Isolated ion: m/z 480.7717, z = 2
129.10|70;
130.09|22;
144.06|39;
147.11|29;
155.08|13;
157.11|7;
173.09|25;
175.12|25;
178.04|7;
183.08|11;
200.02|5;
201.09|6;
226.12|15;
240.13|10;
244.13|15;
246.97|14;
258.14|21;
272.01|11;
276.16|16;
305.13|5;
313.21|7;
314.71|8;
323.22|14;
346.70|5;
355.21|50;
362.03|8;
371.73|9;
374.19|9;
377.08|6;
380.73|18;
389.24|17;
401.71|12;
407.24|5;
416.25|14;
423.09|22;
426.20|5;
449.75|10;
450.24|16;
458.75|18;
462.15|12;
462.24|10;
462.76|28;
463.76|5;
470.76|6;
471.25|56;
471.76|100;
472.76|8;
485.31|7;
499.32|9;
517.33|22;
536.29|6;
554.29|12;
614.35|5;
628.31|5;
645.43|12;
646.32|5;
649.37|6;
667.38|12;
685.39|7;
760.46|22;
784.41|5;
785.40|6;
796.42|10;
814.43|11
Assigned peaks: parent-H2O++ = 471.76, y1-H2O = 129.10, y1 = 147.11, a2 = 173.09, y6 = 760.46, y4 = 517.33, y1-NH3 = 130.09, y2-H2O = 258.14, y6++ = 380.73, y3 = 389.24, y2 = 276.16, N(deam)K internal = 244.13, y5++ = 323.22, y7++ = 416.25, y5 = 645.43, b5-H2O = 554.29, b6-H2O = 667.38, b2-H2O = 183.08, b7 = 814.43, b7-H2O = 796.42, y4-H2O = 499.32, y6-H2O++ = 371.73, y5-NH3++ = 314.71, N(deam)KKI internal = 485.31, b6 = 685.39, b2 = 201.09, b4-H2O = 426.20, y7-H2O++ = 407.24
What it could be:
1) EAN(deam)KKIEK	99%
Mods: deamidation on N3 | Calculated mass: 959.5288 Da | Share of listed intensity explained: 53% | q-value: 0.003 | Precursor neutral mass: 959.529 Da | Residues the ladder does not order: none

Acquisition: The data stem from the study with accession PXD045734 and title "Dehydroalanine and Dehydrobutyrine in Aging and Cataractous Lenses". The origin of the sample is Homo sapiens. Sample conditions: material: lens fiber cells; extract: urea-insoluble fraction. The enzyme used for digestion was trypsin. The measurements used Q Exactive as the mass spectrometer and HCD for fragmentation.